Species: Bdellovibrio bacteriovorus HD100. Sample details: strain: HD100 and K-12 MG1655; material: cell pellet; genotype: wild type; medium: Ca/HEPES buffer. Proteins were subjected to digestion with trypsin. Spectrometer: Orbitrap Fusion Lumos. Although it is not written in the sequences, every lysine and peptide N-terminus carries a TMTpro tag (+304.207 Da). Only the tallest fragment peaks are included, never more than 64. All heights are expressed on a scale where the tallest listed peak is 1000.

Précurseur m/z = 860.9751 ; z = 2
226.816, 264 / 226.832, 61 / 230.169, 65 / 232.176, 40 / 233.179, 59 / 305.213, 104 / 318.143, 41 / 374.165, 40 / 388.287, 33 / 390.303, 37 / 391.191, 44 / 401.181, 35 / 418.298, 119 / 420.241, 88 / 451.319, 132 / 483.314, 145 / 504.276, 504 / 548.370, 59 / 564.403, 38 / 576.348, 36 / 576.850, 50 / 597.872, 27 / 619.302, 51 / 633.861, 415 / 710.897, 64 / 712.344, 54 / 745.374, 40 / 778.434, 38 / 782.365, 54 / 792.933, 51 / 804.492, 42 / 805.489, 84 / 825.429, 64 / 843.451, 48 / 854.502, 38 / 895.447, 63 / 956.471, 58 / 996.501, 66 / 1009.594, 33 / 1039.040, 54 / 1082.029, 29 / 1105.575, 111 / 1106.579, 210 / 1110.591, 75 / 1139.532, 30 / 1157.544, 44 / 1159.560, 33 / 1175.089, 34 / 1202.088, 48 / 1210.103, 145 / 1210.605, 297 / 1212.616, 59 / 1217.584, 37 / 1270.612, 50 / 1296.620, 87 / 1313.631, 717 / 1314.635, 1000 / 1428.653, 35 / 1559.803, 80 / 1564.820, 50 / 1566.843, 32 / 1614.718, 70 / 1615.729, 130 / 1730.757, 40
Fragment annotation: 305.213 [tag ion], 420.241 [b1], 451.319 [y1], 564.403 [y2], 712.344 [b3], 825.429 [b4], 956.471 [b5], 1009.594 [y6], 1139.532 [b7-H2O], 1157.544 [b7]
Sequence: DYELMNSIK
Probability correct: 0.90
Alternative assignments: none
Mods: only the fixed ones; Molecular formula: C64[13C]14H127N13[15N]4O23S; Monoisotopic mass: 1719.9363 Da; Error: -0.4 ppm; Explained intensity: 10%; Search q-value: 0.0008; Species: Bdellovibrio bacteriovorus